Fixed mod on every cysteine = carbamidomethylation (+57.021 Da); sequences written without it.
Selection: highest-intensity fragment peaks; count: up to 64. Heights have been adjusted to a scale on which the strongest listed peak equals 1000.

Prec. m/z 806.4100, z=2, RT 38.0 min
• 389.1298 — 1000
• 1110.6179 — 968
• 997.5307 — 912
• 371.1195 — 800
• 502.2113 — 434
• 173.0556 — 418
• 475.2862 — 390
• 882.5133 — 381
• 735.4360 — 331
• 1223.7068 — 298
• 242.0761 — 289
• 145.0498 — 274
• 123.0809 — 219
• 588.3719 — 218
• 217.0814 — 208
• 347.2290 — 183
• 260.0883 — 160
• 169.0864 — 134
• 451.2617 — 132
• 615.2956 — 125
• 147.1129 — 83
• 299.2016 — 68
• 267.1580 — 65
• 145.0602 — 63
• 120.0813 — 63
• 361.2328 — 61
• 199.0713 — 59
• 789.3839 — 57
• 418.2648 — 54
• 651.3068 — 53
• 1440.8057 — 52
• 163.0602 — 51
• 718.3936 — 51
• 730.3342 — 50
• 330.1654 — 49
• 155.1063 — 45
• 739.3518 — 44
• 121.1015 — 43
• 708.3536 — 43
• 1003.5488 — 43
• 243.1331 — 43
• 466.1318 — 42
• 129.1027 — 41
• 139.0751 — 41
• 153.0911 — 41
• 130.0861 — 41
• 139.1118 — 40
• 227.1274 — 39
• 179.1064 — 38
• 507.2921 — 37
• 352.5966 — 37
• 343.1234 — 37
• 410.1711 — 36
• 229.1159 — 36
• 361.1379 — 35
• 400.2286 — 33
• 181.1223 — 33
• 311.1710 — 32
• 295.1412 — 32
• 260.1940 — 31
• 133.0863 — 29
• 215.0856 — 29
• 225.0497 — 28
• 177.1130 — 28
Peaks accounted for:
| m/z | ion |
|---|---|
| 147.1129 | y1 +K |
| 260.1940 | y2 +L |
| 347.2290 | y3 +S |
| 418.2648 | y4 +A |
| 475.2862 | y5 +G |
| 588.3719 | y6 +L |
| 735.4360 | y7 +F |
| 882.5133 | y8 +F |
| 997.5307 | y9 +D |
| 1110.6179 | y10 +I |
| 1223.7068 | y11 +I |
| 173.0556 | b1 +(+43.01)-E |
| 260.0883 | b2 +S |
| 389.1298 | b3 +E |
| 502.2113 | b4 +I |
| 615.2956 | b5 +I |
| 730.3342 | b6 +D |
| 129.1027 | y1-H2O |
| 130.0861 | y1-NH3 |
| 242.0761 | b2-H2O |
| 371.1195 | b3-H2O |
| 145.0602 | a1 |
| 361.1379 | a3 |
| 199.0713 | SE-H2O internal |
| 217.0814 | SE internal |
| 229.1159 | ID internal |
| 243.1331 | EI internal |
| 295.1412 | FF internal |
| 330.1654 | SEI internal |
| 410.1711 | DFF internal |
| 120.0813 | Imm-F |
Sequences that fit:
1. (+43.01)-ESEIIDFFLGASLK - 90%
Mods: carbamylation on the N-terminus; Theoretical neutral mass: 1610.8192 Da; Share of listed intensity explained: 80%; Source protein: Small ribosomal subunit protein uS5 (RPS2, P15880); Location: 90-103; Species: Homo sapiens; Observed mass: 1610.805 Da

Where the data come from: The biological source of the sample is Homo sapiens. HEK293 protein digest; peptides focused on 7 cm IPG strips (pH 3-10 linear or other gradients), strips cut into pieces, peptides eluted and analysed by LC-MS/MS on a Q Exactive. Conditions of this sample: run type: fraction series; strain: HEK293; material: cells; fraction: 06. Peptides were generated by digestion with trypsin. Acquired with HCD fragmentation.